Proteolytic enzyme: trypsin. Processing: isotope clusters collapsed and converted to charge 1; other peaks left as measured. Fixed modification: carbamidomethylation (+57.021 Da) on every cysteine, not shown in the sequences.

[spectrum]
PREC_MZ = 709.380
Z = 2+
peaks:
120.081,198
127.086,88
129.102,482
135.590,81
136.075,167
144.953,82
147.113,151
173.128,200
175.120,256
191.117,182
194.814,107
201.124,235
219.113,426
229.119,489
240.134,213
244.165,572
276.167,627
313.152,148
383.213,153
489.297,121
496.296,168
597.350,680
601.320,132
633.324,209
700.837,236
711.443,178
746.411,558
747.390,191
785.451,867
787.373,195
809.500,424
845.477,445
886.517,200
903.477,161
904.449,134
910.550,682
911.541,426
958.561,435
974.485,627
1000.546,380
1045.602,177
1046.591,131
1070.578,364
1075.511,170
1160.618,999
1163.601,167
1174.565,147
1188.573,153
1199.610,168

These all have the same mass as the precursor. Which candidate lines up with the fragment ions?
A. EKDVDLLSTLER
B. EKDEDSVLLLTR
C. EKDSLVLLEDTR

Candidate C. Matches among the b and y ions: 3 for A, 4 for B and 9 for C.

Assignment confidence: almost certain
Ion assignments:
175.12 → y1
276.17 → y2
633.32 → y5
746.41 → y6
845.48 → y7
958.56 → y8
1045.60 → y9
1160.62 → y10
785.45 → b7
240.13 → b2-H2O